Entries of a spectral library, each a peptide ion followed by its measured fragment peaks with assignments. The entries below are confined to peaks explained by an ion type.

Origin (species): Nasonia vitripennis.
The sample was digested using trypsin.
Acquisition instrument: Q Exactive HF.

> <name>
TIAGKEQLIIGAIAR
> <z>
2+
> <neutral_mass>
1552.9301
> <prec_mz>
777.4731
|| Product m/z || Rel. Int. || label ||
|| 175.1188 || 425 || y1 ||
|| 186.1230 || 488 || int. GK ||
|| 187.1435 || 909 || a2 ||
|| 197.1279 || 159 || b2-H2O ||
|| 215.1389 || 605 || b2 ||
|| 246.1560 || 125 || y2 ||
|| 257.1602 || 319 || int. AGK ||
|| 286.1759 || 143 || b3 ||
|| 487.2975 || 591 || y5 ||
|| 582.3246 || 134 || b6-H2O ||
|| 600.3895 || 590 || y6 ||
|| 606.3779 || 192 || y11 2+ ||
|| 634.8859 || 418 || y12 2+ ||
|| 670.4059 || 847 || y13 2+ ||
|| 713.4664 || 604 || y7 ||
|| 728.3910 || 124 || b7 ||
|| 768.9622 || 161 || p-NH3 2+ ||
|| 826.5534 || 394 || y8 ||
|| 841.4747 || 151 || b8 ||
|| 954.6058 || 751 || y9 ||
|| 1083.6538 || 1000 || y10 ||
|| 1211.7461 || 123 || y11 ||
|| 1268.7593 || 276 || y12 ||
|| 1339.8108 || 502 || y13 ||
ID confidence: 99%